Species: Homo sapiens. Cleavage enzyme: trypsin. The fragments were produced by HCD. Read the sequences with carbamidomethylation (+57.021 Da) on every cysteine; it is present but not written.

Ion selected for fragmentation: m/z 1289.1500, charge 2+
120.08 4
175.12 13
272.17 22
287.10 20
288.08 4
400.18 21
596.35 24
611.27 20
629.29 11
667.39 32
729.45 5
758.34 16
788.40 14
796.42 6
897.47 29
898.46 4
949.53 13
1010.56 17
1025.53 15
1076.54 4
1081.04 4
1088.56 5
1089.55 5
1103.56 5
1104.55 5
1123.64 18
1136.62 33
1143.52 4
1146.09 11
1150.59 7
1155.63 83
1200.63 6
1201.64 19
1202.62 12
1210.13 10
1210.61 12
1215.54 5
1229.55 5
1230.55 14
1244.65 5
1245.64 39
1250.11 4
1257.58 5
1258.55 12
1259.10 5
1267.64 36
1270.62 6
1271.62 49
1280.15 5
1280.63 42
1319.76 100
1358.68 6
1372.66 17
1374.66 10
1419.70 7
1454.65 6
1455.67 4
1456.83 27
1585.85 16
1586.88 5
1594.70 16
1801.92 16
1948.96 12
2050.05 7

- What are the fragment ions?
  175.12 = y1+ +R, 272.17 = y2+ +P, 596.35 = y5+ +PLN, 667.39 = y6+ +A, 796.42 = y7+ +E, 897.47 = y8+ +T, 1010.56 = y9+ +L, 1123.64 = y10+ +L, 1319.76 = y12+ +PV, 1456.83 = y13+ +H, 1585.85 = y14+ +E, 1801.92 = y16+ +SE, 2050.05 = y18+ +TF, 1025.53 = y18++, 1089.55 = y19++ +Q, 1146.09 = y20++ +L, 1210.13 = y21++ +Q, 287.10 = b2+ +(+43.01)-DQ, 400.18 = b3+ +L, 629.29 = b5+ +QT, 1454.65 = b12+, 1081.04 = y19-NH3++, 611.27 = b5-H2O+, 758.34 = b6-H2O+, 1280.15 = precursor-H2O++, 1280.63 = precursor-NH3++, 120.08 = imm. F

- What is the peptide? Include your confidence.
  (+43.01)-DQLQTFSEEHPVLLTEAPLNPR (prob. 0.99)

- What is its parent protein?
  Alpha-centractin (ACTR1A, P61163), residues 97 to 118.

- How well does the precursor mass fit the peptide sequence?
  By calculation the m/z is 1289.1508, which means an error of -0.6 ppm.

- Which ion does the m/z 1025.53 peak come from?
  m/z 1025.53: y18++, the last 18 residues (TFSEEHPVLLTEAPLNPR), charge 2+.